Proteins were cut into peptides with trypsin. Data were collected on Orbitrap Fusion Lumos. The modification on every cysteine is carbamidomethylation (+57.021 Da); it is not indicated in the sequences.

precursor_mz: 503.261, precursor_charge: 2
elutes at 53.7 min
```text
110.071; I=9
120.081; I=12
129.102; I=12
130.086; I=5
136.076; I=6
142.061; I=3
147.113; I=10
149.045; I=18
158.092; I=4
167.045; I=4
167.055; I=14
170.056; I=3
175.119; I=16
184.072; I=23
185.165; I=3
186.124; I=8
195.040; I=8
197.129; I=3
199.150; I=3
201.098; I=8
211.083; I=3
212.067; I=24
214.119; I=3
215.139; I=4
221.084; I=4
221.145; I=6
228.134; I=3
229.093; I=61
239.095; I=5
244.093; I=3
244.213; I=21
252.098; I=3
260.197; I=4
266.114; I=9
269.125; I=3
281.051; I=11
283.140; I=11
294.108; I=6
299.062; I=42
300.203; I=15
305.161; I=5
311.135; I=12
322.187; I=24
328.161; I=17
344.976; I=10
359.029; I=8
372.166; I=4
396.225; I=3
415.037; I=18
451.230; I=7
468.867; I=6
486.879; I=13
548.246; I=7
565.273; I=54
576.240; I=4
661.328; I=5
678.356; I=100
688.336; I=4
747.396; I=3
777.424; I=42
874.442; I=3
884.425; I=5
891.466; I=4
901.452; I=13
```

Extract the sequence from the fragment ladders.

Neutral precursor mass: 1004.507 Da, from m/z 503.261 at charge 2+.

y ladder as read from the C-terminus, with water plus a proton (19.018) as the base:
y1 175.119: +156.101 = R
y2 322.187: +147.068 = F
y3 451.230: +129.043 = E
y4 565.273: +114.043 = N
y5 678.356: +113.083 = L/I
y6 777.424: +99.068 = V
y7 891.466: +114.042 = N
How far from the last y ion to MH+? 114.05 = N

The b-ion series, read from the N-terminus, with a start of 1.007 (one proton):
b2 229.093: +228.086 = possibly M + P, or N + N
b3 328.161: +99.068 = V

Peptide matched to the spectrum: NNVLNEFR, computed mass 1004.504 Da. The ladders do not distinguish L from I.

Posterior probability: 99%
Peaks accounted for: 120.08 is imm F; 158.09 is y1-NH3; 175.12 is y1; 186.12 is int NV-CO; 201.10 is a2; 211.08 is b2-H2O; 212.07 is b2-NH3; 214.12 is int NV; 228.13 is int LN; 229.09 is b2; 244.09 is int NE; 283.14 is y4++; 305.16 is y2-NH3; 311.14 is b3-NH3; 322.19 is y2; 328.16 is b3; 451.23 is y3; 548.25 is y4-NH3; 565.27 is y4; 661.33 is y5-NH3; 678.36 is y5; 777.42 is y6; 874.44 is y7-NH3; 891.47 is y7